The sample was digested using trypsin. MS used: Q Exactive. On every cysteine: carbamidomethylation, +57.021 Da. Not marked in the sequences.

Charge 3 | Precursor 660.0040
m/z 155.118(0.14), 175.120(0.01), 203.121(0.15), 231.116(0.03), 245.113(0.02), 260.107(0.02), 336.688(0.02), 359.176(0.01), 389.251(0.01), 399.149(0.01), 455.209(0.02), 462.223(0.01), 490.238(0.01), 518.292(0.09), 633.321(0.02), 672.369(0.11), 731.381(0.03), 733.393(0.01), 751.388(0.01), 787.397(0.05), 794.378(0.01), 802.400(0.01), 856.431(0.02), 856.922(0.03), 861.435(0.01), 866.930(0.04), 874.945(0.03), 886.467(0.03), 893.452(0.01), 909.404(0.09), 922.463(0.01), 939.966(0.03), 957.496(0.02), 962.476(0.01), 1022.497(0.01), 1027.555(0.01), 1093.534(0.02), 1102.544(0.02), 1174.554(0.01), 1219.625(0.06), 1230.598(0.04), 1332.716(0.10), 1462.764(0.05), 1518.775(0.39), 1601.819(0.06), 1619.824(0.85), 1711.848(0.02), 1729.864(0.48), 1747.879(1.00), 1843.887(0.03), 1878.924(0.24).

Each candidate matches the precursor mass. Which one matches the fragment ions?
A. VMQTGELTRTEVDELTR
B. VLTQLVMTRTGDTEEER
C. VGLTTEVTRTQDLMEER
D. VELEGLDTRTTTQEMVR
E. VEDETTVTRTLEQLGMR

Choose A, VMQTGELTRTEVDELTR. In terms of matched b and y ions, the counts are 16 for A, 3 for B, 3 for C, 5 for D and 3 for E.

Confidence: 99%
Fragment annotation:
  175.120 y1
  203.121 a2
  231.116 b2
  260.107 int MQ
  359.176 b3
  389.251 y3
  518.292 y4
  633.321 y5
  731.381 y12²⁺
  861.435 y7
  939.966 y16²⁺
  962.476 y8
  1219.625 y10
  1332.716 y11
  1518.775 y13
  1601.819 y14-H2O
  1619.824 y14
  1729.864 y15-H2O
  1747.879 y15
  1878.924 y16